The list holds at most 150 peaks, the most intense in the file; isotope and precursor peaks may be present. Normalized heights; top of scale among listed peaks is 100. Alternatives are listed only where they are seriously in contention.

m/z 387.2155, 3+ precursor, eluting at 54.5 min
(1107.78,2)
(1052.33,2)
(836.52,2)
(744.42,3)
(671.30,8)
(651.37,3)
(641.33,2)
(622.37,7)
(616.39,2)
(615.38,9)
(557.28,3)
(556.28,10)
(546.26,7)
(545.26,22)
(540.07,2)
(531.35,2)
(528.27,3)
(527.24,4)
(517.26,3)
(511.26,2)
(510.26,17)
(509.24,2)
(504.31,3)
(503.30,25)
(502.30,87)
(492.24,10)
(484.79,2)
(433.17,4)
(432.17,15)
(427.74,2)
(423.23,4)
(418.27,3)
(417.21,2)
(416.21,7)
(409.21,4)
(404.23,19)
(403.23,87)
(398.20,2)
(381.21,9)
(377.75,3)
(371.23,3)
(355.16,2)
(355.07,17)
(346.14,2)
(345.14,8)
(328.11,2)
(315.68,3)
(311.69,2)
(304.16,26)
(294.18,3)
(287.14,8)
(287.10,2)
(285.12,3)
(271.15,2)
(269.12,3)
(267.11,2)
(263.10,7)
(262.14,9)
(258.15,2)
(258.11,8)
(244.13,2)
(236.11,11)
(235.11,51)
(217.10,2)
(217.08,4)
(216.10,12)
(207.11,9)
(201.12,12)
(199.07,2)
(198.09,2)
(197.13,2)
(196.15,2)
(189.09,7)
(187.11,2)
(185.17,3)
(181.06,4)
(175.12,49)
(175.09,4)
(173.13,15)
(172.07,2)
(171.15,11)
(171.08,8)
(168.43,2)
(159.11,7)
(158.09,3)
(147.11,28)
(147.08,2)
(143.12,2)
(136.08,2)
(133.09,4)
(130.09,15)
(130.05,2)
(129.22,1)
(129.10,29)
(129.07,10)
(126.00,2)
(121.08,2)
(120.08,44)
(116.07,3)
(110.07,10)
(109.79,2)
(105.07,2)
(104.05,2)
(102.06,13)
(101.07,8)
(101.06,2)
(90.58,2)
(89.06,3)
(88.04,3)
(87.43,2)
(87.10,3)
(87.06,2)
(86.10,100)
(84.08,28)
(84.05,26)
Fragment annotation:
175.12 y1
304.16 y2
403.23 y3
502.30 y4
615.38 y5
744.42 y6
201.12 b2
416.21 b4
545.26 b5
158.09 y1-NH3
287.14 y2-NH3
427.74 y7-H2O++
398.20 b4-H2O
527.24 b5-H2O
173.13 a2
517.26 a5
381.21 prec-H2O+++
198.09 int SQ-H2O
216.10 int SQ
258.11 int QE
345.14 int SQE
432.17 int SSQE
84.05 E-H2O immonium
86.10 L/I immonium
101.07 Q immonium
102.06 E immonium
87.10 L/I immonium iso1
217.10 int SQ iso1
346.14 int SQE iso1
404.23 y3 iso1
417.21 b4 iso1
433.17 int SSQE iso1
503.30 y4 iso1
504.31 y4 iso2
546.26 b5 iso1
616.39 y5 iso1
Peptide: ISSQELVVER [very strong]
Modified residues: none; Chemical formula: C49H86N14O18; Calculated mass: 1158.6245 Da; Precursor error: +0.2 ppm; Cleavages seen: 7 of 9; Neutral mass: 1158.625 Da; Residues the ladder does not order: I1-S2, S3-Q4

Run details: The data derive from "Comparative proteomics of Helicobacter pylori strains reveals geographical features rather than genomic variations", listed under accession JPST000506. Experimental condition: organism: Helicobacter pylori. The protease here was trypsin.